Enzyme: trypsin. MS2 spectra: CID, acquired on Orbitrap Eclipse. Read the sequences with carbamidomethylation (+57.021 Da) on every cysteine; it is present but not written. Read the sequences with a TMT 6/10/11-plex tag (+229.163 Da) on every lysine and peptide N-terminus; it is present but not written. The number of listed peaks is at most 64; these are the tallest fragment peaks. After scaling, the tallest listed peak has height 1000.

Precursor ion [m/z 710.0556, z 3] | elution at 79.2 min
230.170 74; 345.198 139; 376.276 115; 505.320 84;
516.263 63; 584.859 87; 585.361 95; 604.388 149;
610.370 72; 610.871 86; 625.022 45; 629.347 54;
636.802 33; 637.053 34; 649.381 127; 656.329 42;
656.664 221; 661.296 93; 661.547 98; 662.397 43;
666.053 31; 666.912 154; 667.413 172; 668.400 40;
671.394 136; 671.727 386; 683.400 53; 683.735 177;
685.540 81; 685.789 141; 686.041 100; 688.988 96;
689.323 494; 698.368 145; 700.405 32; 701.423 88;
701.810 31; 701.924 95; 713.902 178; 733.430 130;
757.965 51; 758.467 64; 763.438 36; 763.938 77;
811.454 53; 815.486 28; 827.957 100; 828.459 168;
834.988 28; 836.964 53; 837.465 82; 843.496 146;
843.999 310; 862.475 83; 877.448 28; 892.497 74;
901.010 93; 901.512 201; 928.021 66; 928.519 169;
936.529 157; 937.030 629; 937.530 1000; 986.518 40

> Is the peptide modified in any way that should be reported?
Yes. Present: phosphorylation on S5.

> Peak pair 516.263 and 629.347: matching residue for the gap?
The gap comes to 113.084. The residue that fits is leucine or isoleucine (L/I), residue mass 113.084.

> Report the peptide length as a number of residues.
12 residues long.

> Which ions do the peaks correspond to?
376.276,y1 +K
505.320,y2 +E
604.388,y3 +V
733.430,y4 +E
862.475,y5 +E
610.370,y6++ +K
666.912,y7++ +I
345.198,b1 +D
516.263,b3 +GN
629.347,b4 +L
698.368,b8++
701.423,y8-H3PO4++
757.965,y9-H3PO4++
843.496,y11-H3PO4++
811.454,b6-H3PO4
584.859,b7-H3PO4++
649.381,b8-H3PO4++
713.902,b9-H3PO4++
763.438,b10-H3PO4++
827.957,b11-H3PO4++
230.170,tag ion
585.361,b7-H3PO4++ 13C
610.871,y6++ 13C
667.413,y7++ 13C
701.924,y8-H3PO4++ 13C
758.467,y9-H3PO4++ 13C
828.459,b11-H3PO4++ 13C

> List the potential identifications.
DGNLS(+79.97)IKEEVEK
Est. probability: 99%
Alternative assignments: n/a